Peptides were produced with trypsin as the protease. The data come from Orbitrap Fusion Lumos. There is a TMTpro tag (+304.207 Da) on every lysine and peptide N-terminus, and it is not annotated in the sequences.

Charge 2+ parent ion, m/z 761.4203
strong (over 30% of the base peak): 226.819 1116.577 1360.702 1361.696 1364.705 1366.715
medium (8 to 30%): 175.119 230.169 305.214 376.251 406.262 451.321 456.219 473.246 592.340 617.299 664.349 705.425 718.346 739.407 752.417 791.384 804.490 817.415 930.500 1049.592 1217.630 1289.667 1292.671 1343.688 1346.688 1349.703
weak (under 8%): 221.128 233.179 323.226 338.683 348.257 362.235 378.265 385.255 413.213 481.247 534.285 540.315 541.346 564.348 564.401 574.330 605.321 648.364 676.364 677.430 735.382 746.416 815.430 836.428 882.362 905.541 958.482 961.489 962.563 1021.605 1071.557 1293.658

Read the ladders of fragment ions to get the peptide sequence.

Precursor: m/z 761.4203; charge: 2+; neutral mass: 1520.826 Da.

Reading the y ions from the C-terminus, with water plus a proton (19.018) as the start:
y1 175.119: +156.101 = R
y? 473.246: +298.127 = a gap that this step does not resolve
y? 617.299: +144.053 = a gap, perhaps G + S
y? 718.346: +101.047 = T
y? 817.415: +99.069 = V
y? 930.500: +113.085 = L/I
y? 1116.577: +186.077 = W
From the last y ion to the whole peptide (MH+): 405.26 = T with the terminal +304.21

b-ion series, N-terminus onward, starting at 1.007 (a proton):
b1 406.262: +405.255 = T with the terminal +304.21
b2 592.340: +186.078 = W
b3 705.425: +113.085 = L/I
b4 804.490: +99.065 = V
b5 905.541: +101.051 = T
b6 962.563: +57.022 = G
b7 1049.592: +87.029 = S

From these steps alone: TWLVTGS[298.127 Da]R. L = Leu or Ile.

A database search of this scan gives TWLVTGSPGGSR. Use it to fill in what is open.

- PGGS: calculated 298.128, observed 298.127
The whole peptide comes to 1520.827 Da, against 1520.826 measured.

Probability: 99%
Labelled peaks: {"y1": 175.119, "whole tag": 305.214, "a1": 378.265, "b1": 406.262, "y5-NH3": 456.219, "y5": 473.246, "a2": 564.348, "b2-H2O": 574.330, "b2": 592.340, "y7": 617.299, "a3": 677.430, "b3": 705.425, "y8": 718.346, "parent-H2O++": 752.417, "b4": 804.490, "y9": 817.415, "b5": 905.541, "y10": 930.500, "b6": 962.563, "a7": 1021.605, "b7": 1049.592, "y11": 1116.577}